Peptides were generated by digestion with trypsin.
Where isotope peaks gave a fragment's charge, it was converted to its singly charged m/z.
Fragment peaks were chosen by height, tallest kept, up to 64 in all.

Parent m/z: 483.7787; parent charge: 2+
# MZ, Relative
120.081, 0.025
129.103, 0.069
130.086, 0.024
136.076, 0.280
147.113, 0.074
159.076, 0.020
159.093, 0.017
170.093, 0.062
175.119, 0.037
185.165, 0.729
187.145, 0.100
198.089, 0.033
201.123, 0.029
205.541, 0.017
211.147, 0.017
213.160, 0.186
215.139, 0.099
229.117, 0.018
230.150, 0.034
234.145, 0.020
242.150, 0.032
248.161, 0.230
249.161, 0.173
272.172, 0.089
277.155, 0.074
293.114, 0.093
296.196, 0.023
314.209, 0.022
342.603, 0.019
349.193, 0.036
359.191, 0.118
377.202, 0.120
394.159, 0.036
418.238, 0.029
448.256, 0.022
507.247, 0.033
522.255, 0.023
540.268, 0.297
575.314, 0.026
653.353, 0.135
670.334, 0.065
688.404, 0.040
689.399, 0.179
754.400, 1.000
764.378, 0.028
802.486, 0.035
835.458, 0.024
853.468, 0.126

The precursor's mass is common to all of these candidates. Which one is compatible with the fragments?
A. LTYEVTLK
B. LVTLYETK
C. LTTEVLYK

Option B. Matched b and y ions: 4 for A, 9 for B and 3 for C.

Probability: 0.99
Fragment annotation: 129.103 is y1-H2O | 130.086 is y1-NH3 | 136.076 is imm Y | 147.113 is y1 | 185.165 is a2 | 187.145 is int(TL-CO) | 201.123 is int(VT) | 213.160 is b2 | 215.139 is int(TL) | 230.150 is y2-H2O | 248.161 is y2 | 249.161 is int(LY-CO) | 277.155 is int(LY) | 293.114 is int(YE) | 296.196 is b3-H2O | 314.209 is b3 | 359.191 is y3-H2O | 377.202 is y3 | 394.159 is int(YET) | 507.247 is int(TLYE) | 522.255 is y4-H2O | 540.268 is y4 | 653.353 is y5 | 754.400 is y6 | 835.458 is y7-H2O | 853.468 is y7